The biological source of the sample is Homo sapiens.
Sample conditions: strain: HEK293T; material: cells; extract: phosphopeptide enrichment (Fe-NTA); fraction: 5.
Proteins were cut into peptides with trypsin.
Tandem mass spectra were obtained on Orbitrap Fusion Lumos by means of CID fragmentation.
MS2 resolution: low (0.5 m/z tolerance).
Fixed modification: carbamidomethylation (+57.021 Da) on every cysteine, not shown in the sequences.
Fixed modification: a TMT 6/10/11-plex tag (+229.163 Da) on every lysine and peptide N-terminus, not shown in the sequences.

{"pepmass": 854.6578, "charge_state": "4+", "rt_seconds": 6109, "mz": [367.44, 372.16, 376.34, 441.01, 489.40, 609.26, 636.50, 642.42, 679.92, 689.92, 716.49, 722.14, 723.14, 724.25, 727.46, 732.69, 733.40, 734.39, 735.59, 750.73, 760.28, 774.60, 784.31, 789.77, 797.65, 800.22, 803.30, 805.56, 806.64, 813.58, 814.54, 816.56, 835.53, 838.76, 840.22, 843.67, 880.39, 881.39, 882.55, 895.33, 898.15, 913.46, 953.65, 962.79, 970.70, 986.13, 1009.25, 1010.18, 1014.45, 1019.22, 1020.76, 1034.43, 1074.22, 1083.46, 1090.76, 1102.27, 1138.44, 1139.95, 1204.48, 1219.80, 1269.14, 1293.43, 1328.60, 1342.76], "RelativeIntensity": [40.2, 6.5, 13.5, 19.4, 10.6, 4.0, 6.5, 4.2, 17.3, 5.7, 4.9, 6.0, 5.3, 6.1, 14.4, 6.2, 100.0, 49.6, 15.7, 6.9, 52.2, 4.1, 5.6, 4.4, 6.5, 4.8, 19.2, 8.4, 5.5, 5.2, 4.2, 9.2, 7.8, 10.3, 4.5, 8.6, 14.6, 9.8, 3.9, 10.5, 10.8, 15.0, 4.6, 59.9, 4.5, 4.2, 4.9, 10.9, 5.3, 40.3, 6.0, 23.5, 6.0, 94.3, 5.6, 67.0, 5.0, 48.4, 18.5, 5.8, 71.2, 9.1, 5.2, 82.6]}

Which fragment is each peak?
376.34: y(1) +K
489.40: y(2) +L
636.50: y(3) +M[Oxidation]
733.40: y(4) +P
367.44: y(4)++
880.39: y(5) +F
441.01: y(5)++
1138.44: y(7) +EE
716.49: b(2) +KE
898.15: b(10)++
962.79: b(11)++ +E
1019.22: b(12)++ +L
1083.46: b(13)++ +Q
1139.95: b(14)++ +L
1204.48: b(15)++ +E
784.31: b(9)-H3PO4++
913.46: b(11)-H3PO4++
1010.18: b(12)-H2O++
1034.43: b(13)-H3PO4++
1090.76: b(14)-H3PO4++
1219.80: b(16)-H3PO4++
1293.43: b(17)-H3PO4++
734.39: y(4) M+1
881.39: y(5) M+1

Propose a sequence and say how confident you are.
KELS[Phospho]EES[Phospho]EDEELQLEEFPM[Oxidation]LK
Estimated confidence: 99%

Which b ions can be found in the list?
b2, b10, b11, b12, b13, b14 and b15.